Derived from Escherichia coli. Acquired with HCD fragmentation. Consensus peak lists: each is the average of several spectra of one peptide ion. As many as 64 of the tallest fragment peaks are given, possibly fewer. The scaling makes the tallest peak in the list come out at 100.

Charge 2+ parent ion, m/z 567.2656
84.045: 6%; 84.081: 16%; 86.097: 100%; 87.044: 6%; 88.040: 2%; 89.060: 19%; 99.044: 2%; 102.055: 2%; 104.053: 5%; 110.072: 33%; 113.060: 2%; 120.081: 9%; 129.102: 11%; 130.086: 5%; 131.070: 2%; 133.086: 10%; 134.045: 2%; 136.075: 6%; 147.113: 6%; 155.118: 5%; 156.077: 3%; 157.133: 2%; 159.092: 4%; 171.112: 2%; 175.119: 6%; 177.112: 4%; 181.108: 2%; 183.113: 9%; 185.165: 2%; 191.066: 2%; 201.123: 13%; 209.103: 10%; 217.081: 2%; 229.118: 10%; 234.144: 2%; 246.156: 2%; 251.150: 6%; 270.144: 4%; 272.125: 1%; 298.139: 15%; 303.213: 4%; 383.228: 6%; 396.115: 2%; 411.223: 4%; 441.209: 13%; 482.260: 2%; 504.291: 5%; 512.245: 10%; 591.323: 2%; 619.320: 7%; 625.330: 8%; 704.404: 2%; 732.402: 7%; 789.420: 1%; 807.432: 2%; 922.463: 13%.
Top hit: LDS(+79.97)LLAHLGD 0.99
Formula: C46H77N12O19P
Matched intensity: 58%
Residues the ladder does not order: L1-D2, H7-L8
Fragment annotation:
* 86.097 = imm. L/I
* 88.040 = imm. D
* 110.072 = imm. H
* 134.045 = y1
* 171.112 = int. LG
* 181.108 = int. AH-CO
* 191.066 = y2
* 201.123 = a2
* 209.103 = int. AH
* 229.118 = b2
* 251.150 = int. HL
* 298.139 = b3-H3PO4
* 396.115 = b3
* 411.223 = b4-H3PO4
* 441.209 = y4
* 512.245 = y5
* 625.330 = y6
* 732.402 = b7-H3PO4
* 807.432 = y8-H3PO4
* 922.463 = y9-H3PO4